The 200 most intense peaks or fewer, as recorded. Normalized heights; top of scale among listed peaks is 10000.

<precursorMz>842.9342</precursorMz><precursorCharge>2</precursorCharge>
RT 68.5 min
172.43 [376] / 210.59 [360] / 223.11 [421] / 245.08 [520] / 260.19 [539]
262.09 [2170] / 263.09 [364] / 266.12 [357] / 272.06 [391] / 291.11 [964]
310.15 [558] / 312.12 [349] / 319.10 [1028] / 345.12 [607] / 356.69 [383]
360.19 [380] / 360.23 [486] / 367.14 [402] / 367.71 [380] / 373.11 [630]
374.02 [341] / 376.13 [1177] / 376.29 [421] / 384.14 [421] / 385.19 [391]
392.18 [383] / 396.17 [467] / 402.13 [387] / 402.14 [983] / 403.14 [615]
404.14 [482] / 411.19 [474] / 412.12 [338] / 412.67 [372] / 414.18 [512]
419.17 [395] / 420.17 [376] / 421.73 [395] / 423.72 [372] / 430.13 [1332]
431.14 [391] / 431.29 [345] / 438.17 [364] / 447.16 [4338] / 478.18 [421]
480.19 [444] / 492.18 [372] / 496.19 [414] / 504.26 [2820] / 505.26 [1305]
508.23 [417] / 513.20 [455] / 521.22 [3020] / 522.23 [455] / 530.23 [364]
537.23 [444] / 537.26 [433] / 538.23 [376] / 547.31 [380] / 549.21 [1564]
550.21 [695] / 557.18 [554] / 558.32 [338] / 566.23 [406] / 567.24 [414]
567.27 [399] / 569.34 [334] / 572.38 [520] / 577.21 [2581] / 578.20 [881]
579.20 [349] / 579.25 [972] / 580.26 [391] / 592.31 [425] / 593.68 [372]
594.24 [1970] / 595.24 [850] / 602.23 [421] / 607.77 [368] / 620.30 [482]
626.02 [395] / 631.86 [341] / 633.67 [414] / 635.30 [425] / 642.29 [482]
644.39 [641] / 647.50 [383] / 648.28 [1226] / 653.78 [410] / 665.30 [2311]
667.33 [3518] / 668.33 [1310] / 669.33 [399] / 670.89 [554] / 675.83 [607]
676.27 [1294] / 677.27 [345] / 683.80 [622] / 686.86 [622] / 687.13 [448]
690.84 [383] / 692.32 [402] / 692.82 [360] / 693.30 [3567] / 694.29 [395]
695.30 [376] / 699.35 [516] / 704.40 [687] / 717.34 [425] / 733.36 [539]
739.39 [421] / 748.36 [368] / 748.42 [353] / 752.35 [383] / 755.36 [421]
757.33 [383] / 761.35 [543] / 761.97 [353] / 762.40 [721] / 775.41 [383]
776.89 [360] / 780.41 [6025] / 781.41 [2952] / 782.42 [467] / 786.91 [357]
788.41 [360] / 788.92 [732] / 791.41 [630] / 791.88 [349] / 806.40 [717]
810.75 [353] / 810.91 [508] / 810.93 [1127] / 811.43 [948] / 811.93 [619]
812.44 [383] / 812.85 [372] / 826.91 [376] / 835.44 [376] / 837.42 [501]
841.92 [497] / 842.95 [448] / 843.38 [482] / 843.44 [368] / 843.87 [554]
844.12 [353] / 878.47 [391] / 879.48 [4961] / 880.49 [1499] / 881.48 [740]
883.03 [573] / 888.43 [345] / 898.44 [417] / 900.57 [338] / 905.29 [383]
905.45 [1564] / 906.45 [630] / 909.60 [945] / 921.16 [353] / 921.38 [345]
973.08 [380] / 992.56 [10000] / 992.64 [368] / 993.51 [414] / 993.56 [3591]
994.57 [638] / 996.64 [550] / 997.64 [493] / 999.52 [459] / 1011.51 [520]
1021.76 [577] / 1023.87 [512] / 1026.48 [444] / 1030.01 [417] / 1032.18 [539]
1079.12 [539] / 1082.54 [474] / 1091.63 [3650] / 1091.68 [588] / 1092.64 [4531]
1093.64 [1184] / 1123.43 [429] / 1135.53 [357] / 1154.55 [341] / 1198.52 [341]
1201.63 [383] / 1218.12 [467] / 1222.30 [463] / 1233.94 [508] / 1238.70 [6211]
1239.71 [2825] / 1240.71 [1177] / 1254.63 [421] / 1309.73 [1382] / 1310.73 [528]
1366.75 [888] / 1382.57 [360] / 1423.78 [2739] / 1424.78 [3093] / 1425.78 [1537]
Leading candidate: (cam)-GM(ox)GGAFVLVLYDEIK
Confidence: low, 40%
Not ruled out: (cam)-GM(ox)GGAFVLVLYDELK [low, 40%]
I/L variants: identical fragment masses.
Observed mass: 1683.854 Da
Assigned peaks (top candidate):
992.56  y8
1238.70  y10
780.41  y6
879.48  y7
1092.64  y9 isotope
447.16  b5
1091.63  y9
993.56  y8 isotope
693.30  b7
667.33  y5
1424.78  y13 isotope
521.22  int(LYDE)
781.41  y6 isotope
1239.71  y10 isotope
504.26  y4
1423.78  y13
262.09  b2
594.24  b6
905.45  b9
1425.78  y13 2nd isotope
880.49  y7 isotope
1309.73  y11
668.33  y5 isotope
505.26  y4 isotope
1093.64  y9 2nd isotope
376.13  b4
1240.71  y10 2nd isotope
810.93  parent-CH4SO^2+
319.10  b3
811.43  parent-CH4SO^2+ isotope
1366.75  y12
595.24  b6 isotope
762.40  y6-H2O
806.40  b8
994.57  y8 2nd isotope
906.45  b9 isotope
811.93  parent-CH4SO^2+ 2nd isotope
260.19  y2
1310.73  y11 isotope
245.08  int(DE)
782.42  y6 2nd isotope
566.23  a6
669.33  y5 2nd isotope
419.17  a5
392.18  int(LYD)
812.44  parent-CH4SO^2+ 3rd isotope
263.09  b2 isotope
530.23  b6-CH4SO

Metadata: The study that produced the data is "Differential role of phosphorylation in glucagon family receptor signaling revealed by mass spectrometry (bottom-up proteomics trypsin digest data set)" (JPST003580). The biological source of the sample is Homo sapiens. Experimental condition: strain: FreeStyle 293-F; material: cells; treatment: vehicle (DMSO); time: 10 min. Peptides were produced with trypsin as the protease.